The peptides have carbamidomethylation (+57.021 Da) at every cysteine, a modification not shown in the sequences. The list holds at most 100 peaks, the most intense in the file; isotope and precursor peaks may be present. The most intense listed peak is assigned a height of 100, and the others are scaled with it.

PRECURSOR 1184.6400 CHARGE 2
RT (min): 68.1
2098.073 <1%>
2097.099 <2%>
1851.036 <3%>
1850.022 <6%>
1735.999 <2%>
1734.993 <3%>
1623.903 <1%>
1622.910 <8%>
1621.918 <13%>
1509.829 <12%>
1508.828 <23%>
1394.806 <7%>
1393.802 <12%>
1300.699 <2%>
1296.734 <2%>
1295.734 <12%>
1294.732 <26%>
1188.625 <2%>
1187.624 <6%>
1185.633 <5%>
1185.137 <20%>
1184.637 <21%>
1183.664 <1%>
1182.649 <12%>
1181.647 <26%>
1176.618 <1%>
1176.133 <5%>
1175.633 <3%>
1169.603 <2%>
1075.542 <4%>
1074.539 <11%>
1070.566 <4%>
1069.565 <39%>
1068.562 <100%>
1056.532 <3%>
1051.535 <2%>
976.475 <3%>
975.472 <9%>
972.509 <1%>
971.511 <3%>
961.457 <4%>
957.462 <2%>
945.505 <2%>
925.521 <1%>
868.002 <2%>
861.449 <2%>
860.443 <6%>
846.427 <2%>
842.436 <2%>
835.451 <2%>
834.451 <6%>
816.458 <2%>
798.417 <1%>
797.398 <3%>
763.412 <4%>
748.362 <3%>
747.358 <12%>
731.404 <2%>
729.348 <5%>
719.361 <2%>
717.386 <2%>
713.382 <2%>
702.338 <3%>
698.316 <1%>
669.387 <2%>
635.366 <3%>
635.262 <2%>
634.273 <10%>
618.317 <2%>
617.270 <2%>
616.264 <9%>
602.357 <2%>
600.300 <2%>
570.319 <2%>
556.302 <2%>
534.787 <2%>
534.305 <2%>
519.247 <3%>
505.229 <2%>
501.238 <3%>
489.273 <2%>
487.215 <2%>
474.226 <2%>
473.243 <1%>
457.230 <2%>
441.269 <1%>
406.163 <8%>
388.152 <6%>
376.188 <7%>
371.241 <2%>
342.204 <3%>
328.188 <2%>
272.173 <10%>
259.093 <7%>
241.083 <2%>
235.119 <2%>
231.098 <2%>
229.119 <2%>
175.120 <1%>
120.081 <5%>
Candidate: EEFLDLLDVLLPHAQTYVPR
Confidence: 99%
Monoisotopic mass: 2367.2474 Da; Mass error: +7.6 ppm; Intensity explained: 91%; From protein: U6 snRNA phosphodiesterase 1 (USB1, Q9BQ65); Position in protein: 93-112; Protein's organism: Homo sapiens; Order not shown by the fragments: Q15-T16
Fragment matches:
mz,ion
120.08,Imm-F
175.12,y1
229.12,int. LD
231.10,a2
235.12,int. PH
241.08,b2-H2O
259.09,b2
272.17,y2
328.19,int. LDV
342.20,int. LDL
371.24,y3
376.19,int. FLD
388.15,b3-H2O
406.16,b3
441.27,int. LLDV
457.23,int. DLLD
489.27,int. FLDL
501.24,b4-H2O
505.23,int. EFLD
519.25,b4
534.31,y4
616.26,b5-H2O
617.27,b5-H2O iso1
634.27,b5
719.36,a6
729.35,b6-H2O
747.36,b6
748.36,b6 iso1
763.41,y6
834.45,y7
835.45,y7 iso1
842.44,b7-H2O
860.44,b7
861.45,b7 iso1
868.00,y15(2+)
925.52,y16(2+)
957.46,b8-H2O
971.51,y8
972.51,y8 iso1
975.47,b8
976.48,b8 iso1
1051.54,y9-NH3
1056.53,b9-H2O
1068.56,y9
1069.57,y9 iso1
1070.57,y9 iso2
1074.54,b9
1075.54,b9 iso1
1169.60,b10-H2O
1175.63,p-H2O(2+)
1176.13,p-H2O(2+) iso1
1181.65,y10
1182.65,y10 iso1
1184.64,p(2+)
1185.14,p(2+) iso1
1185.63,p(2+) iso2
1187.62,b10
1188.63,b10 iso1
1294.73,y11
1295.73,y11 iso1
1296.73,y11 iso2
1300.70,b11
1393.80,y12
1394.81,y12 iso1
1508.83,y13
1509.83,y13 iso1
1621.92,y14
1622.91,y14 iso1
1623.90,y14 iso2
1734.99,y15
1736.00,y15 iso1
1850.02,y16
1851.04,y16 iso1
2097.10,b18

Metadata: Source organism: Homo sapiens. Peptides were generated by digestion with trypsin. Fragmentation method: HCD.